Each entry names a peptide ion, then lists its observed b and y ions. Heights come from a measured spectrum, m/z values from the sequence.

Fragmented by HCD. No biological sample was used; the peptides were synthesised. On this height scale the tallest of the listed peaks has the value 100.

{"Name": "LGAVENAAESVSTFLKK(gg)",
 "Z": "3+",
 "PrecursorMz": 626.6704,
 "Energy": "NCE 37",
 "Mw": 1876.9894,
 "MZ": [171.113, 242.150, 261.156, 341.218, 389.251, 470.261, 502.335, 584.304, 649.403, 655.341, 726.378, 750.451, 837.483, 855.421, 936.551, 942.453, 1023.583, 1152.626, 1223.663, 1294.700, 1408.743],
 "abundance": [50, 41, 43, 9, 100, 8, 52, 13, 42, 24, 13, 31, 74, 11, 9, 6, 17, 9, 6, 4, 3],
 "ann": ["b2", "b3", "y1", "b4", "y2", "b5", "y3", "b6", "y4", "b7", "b8", "y5", "y6", "b9", "y7", "b10", "y8", "y9", "y10", "y11", "y12"]}

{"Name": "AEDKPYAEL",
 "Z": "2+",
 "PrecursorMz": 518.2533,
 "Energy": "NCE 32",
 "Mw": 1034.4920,
 "MZ": [132.102, 201.087, 261.145, 316.114, 388.185, 444.209, 541.262, 592.298, 704.325, 720.393, 775.362, 835.420, 904.405, 964.462],
 "abundance": [100, 75, 4, 12, 3, 14, 4, 54, 64, 12, 72, 52, 46, 7],
 "ann": ["y1", "b2", "y2", "b3", "b7 2+", "b4", "b5", "y5", "b6", "y6", "b7", "y7", "b8", "y8"]}

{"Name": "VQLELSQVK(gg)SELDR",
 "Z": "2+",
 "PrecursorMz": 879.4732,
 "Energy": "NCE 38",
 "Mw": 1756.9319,
 "MZ": [175.119, 228.134, 290.146, 341.218, 403.230, 470.261, 532.273, 588.304, 619.305, 670.377, 861.442, 960.511, 1088.569, 1175.601, 1288.686, 1417.728, 1530.812],
 "abundance": [45, 100, 5, 23, 14, 11, 7, 3, 30, 3, 43, 33, 25, 85, 49, 33, 29],
 "ann": ["y1", "b2", "y2", "b3", "y3", "b4", "y4", "y9 2+", "y5", "b6", "y6", "y7", "y8", "y9", "y10", "y11", "y12"]}